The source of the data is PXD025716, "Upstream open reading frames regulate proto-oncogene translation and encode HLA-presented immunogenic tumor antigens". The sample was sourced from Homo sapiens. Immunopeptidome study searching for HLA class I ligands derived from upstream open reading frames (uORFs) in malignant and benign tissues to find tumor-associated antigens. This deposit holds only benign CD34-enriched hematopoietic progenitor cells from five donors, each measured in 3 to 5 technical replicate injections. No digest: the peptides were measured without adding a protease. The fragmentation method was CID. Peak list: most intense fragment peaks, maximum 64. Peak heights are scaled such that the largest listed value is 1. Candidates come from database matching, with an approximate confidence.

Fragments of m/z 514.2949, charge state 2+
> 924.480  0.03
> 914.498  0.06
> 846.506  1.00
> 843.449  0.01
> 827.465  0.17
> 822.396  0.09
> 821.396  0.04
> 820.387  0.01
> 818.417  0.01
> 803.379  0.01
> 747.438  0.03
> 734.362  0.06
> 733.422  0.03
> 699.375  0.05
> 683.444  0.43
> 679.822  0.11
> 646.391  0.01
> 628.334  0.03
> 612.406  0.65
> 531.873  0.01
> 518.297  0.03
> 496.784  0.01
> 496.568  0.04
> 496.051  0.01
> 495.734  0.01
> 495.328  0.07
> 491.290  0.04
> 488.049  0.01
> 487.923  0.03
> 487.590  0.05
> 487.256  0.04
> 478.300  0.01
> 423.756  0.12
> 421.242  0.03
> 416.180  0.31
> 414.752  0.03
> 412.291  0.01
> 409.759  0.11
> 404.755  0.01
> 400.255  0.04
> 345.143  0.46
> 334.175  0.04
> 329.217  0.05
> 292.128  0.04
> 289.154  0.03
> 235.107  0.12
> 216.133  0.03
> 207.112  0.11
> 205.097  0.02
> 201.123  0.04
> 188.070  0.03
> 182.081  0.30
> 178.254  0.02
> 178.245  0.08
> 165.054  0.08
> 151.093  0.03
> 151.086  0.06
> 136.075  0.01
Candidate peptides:
1) ISKALVAYY: firm, 99%
Molecular formula: C50H78N10O13
Error: +0.3 ppm
Matched intensity: 76%
Bond coverage: 7 of 8
Species: Homo sapiens
Ions assigned:
  182.081 y(1) +Y
  345.143 y(2) +Y
  416.180 y(3) +A
  628.334 y(5) +LV
  699.375 y(6) +A
  827.465 y(7) +K
  914.498 y(8) +S
  201.123 b(2) +IS
  329.217 b(3) +K
  400.255 b(4) +A
  612.406 b(6) +LV
  683.444 b(7) +A
  846.506 b(8) +Y
  423.756 b(8)²⁺
  495.328 b(5)-H2O
  414.752 b(8)-H2O²⁺
  207.112 internal-AY-CO
  216.133 internal-SK
  235.107 internal-AY
  334.175 internal-VAY
  412.291 internal-KALV
  136.075 imm. Y